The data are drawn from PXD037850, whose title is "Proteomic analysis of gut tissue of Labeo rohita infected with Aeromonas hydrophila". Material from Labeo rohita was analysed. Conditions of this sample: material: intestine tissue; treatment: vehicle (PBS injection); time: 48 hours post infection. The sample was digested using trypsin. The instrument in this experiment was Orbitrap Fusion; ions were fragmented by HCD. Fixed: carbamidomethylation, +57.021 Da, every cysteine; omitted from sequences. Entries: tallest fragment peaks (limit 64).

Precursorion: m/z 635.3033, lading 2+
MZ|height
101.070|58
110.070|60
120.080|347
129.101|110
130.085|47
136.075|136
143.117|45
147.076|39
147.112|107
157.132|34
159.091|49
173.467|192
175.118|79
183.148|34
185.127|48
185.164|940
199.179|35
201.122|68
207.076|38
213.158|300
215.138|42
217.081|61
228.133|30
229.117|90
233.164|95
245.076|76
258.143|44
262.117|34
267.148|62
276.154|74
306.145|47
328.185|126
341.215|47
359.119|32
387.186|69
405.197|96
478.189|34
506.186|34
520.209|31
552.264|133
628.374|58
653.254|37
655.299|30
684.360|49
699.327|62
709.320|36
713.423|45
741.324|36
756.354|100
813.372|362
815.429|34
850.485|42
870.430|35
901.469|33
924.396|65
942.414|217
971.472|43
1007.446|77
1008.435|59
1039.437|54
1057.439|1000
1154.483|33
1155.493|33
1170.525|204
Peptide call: VLDEGGFFEEK
Match confidence: 99%
Competing matches: none close
Chemical formula: C58H84N12O20; Monoisotopic mass: 1268.5925 Da; Backbone bonds with an ion: 10 of 10; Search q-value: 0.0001; Precursor neutral mass: 1268.592 Da; Order taken from the database: none
Fragment ions: 1057.439 y9 | 185.164 a2 | 813.372 y7 | 120.080 imm(F) | 213.158 b2 | 942.414 y8 | 1170.525 y10 | 552.264 y4 | 328.185 b3 | 129.101 y1-H2O | 147.112 y1 | 756.354 y6 | 405.197 y3 | 229.117 int LD | 245.076 int DE | 276.154 y2 | 387.186 y3-H2O | 201.122 int LD-CO | 924.396 y8-H2O | 699.327 y5 | 217.081 int DE-CO | 1039.437 y9-H2O | 130.085 y1-NH3 | 258.143 y2-H2O | 262.117 int GGF | 359.119 int DEGG